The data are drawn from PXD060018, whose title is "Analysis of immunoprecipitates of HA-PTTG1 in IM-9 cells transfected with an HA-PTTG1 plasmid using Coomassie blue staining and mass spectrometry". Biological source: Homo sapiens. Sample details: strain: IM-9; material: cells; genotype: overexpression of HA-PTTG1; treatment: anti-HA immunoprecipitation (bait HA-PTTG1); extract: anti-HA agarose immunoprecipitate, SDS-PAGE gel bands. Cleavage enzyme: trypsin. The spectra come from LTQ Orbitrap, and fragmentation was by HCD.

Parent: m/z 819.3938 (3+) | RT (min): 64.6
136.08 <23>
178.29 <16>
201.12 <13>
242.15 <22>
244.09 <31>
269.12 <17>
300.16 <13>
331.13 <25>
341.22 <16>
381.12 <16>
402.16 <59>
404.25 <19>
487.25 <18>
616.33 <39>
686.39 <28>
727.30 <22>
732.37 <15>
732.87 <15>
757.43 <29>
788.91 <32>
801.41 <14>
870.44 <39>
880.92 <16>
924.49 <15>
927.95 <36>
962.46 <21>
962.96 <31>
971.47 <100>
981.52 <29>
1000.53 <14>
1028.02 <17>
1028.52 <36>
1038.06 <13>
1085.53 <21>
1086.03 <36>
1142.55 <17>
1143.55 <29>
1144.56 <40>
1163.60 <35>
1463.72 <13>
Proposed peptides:
* ASQDISN(deam)YLNWYQQKPDGTVK (0.99)
Monoisotopic mass: 2455.1656 Da; Mass error: -2.4 ppm; Cleavages seen: 11 of 20; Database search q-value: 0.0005
Annotated peaks: 136.08 = Imm-Y | 201.12 = internal-IS | 244.09 = internal-QD | 269.12 = b3-H2O | 300.16 = y6-NH3^2+ | 331.13 = internal-SQD | 402.16 = b4 | 404.25 = y4 | 616.33 = y6 | 732.37 = y12^2+ | 732.87 = y12^2+ 13C | 788.91 = y13^2+ | 870.44 = y14^2+ | 927.95 = y15^2+ | 962.46 = y16-H2O^2+ | 962.96 = y16-NH3^2+ | 971.47 = y16^2+ | 1000.53 = y9 | 1028.02 = y17^2+ | 1085.53 = y18^2+ | 1086.03 = y18^2+ 13C | 1163.60 = y10 | 1463.72 = y12